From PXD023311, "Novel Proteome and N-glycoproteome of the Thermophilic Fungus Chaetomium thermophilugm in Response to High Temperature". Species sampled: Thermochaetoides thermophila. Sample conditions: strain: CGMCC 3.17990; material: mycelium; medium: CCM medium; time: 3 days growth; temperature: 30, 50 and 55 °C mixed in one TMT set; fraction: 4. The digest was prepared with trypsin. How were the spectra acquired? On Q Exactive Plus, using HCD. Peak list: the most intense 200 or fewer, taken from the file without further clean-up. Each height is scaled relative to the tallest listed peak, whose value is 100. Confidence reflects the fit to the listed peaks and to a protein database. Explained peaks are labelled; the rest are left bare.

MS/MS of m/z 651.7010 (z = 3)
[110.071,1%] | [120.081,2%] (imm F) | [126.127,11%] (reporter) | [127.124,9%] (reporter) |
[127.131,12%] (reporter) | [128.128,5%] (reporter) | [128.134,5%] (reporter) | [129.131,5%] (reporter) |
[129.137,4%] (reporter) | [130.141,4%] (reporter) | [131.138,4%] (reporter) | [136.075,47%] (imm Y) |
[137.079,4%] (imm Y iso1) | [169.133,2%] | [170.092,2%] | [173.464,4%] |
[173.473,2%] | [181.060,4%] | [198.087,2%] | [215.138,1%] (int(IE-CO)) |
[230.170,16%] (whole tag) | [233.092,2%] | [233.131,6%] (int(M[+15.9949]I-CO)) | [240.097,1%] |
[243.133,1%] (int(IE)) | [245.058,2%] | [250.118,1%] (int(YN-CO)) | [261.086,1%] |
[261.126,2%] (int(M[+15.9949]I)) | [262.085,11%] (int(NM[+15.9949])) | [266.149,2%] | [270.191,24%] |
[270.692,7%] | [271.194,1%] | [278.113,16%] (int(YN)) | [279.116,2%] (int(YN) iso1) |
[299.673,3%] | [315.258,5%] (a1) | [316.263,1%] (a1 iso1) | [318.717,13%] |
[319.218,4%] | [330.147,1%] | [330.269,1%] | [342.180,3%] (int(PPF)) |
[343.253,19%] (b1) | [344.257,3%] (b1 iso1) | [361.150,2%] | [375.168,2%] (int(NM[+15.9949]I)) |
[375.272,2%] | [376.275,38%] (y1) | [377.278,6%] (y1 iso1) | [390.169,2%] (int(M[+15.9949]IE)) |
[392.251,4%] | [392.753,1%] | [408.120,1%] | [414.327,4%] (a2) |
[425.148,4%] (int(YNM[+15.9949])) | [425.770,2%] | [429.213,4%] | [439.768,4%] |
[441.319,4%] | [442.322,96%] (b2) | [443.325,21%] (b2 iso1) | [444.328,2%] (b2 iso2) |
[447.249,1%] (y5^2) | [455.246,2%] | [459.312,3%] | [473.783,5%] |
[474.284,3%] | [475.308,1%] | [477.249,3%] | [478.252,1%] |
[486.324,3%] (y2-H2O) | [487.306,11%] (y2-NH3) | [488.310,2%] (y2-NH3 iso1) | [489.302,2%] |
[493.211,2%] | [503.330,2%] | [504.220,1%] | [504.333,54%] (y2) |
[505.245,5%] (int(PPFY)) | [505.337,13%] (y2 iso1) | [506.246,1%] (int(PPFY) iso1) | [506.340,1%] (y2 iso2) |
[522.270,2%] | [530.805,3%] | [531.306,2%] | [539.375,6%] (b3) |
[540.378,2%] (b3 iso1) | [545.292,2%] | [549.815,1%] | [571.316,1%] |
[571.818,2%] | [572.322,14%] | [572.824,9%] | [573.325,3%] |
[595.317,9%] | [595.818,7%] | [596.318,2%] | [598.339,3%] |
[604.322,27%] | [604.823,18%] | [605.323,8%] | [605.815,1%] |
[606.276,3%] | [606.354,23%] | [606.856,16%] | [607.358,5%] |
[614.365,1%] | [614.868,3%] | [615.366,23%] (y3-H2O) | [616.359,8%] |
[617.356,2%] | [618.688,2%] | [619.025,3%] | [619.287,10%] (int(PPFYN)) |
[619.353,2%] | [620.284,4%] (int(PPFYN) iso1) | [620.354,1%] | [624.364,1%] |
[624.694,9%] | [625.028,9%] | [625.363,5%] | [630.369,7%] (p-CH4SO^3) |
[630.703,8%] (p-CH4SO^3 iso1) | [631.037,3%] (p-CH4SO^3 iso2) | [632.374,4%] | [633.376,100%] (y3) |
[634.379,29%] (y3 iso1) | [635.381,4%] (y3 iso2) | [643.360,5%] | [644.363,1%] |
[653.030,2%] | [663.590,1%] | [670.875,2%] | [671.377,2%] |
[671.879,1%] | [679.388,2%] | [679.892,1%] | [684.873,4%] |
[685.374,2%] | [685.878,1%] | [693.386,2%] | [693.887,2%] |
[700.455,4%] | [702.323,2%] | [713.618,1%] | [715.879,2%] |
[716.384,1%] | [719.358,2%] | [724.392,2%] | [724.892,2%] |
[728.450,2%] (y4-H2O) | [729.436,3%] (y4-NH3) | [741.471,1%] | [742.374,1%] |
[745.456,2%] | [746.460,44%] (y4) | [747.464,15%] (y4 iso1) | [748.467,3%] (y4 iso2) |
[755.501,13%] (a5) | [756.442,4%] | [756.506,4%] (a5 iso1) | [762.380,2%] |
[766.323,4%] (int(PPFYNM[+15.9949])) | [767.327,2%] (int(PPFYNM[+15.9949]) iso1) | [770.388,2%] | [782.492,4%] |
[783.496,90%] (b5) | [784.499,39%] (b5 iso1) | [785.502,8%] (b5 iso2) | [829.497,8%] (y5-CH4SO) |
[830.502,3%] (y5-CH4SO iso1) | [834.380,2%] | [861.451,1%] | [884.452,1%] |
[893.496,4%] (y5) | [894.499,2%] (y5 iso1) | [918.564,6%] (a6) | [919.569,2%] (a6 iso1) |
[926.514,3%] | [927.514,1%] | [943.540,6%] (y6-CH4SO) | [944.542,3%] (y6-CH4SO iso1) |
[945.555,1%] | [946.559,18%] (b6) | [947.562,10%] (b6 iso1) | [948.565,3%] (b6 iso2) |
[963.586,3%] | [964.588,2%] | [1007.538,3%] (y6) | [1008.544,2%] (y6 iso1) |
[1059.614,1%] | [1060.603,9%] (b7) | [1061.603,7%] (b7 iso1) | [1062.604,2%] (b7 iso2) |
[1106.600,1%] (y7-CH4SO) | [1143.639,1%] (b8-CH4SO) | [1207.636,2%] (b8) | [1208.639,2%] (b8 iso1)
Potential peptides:
  [+229.1629]-IVPPFYNM[+15.9949]IEQK[+229.1629], probability 0.99
Modifications: a TMT 6/10/11-plex tag on the N-terminus, oxidation on M8 and a TMT 6/10/11-plex tag on K12 | Elemental formula: C86[13C]8H147N17[15N]2O23S | Monoisotopic mass: 1952.0847 Da | Error: -1.8 ppm | Intensity explained: 70% | Backbone bonds with an ion: 10 of 11 | Taxon: Chaetomium thermophilum | Precursor neutral mass: 1952.081 Da | Residues the ladder does not order: P4-F5